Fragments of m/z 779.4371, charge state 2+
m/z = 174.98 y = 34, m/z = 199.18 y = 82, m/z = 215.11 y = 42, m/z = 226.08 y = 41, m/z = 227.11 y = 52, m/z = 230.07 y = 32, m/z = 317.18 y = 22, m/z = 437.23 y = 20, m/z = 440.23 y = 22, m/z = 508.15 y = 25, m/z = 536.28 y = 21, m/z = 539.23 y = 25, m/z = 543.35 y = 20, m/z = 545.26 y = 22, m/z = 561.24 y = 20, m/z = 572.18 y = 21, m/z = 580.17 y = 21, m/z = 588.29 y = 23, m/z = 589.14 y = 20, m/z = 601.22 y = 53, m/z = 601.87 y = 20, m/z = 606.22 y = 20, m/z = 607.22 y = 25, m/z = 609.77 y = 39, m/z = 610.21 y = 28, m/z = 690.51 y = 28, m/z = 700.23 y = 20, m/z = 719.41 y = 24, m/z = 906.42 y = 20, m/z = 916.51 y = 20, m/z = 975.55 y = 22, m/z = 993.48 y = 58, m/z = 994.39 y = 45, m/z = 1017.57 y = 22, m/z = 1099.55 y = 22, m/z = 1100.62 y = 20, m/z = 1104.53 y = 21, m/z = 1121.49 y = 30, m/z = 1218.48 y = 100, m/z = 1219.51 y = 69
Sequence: LLLPQSLENLFDR
Probability: 0.99
Other possibilities: nothing close
PTMs: none
Precursor mass error: +2.2 ppm
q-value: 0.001
Organism: Trichodesmium erythraeum
Observed mass: 1556.860 Da
Order taken from the database: L7-D12
Interpreted peaks:
mz,ion
174.98,y1
199.18,a2
227.11,b2
437.23,b4 or y3
561.24,y9++
609.77,y10++
906.42,y7
993.48,y8
994.39,y8 iso1
1104.53,b10-NH3 or y9-NH3
1121.49,y9 or b10
1218.48,y10
1219.51,y10 iso1

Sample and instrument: Source species: Trichodesmium erythraeum IMS101. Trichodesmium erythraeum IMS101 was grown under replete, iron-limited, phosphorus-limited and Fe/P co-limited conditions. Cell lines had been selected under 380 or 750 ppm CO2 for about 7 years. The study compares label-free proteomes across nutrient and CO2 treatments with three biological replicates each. Recorded for this sample: strain: IMS101. The digesting enzyme was trypsin. Instrument used: Orbitrap Fusion. MS2 resolution: low (0.5 m/z tolerance).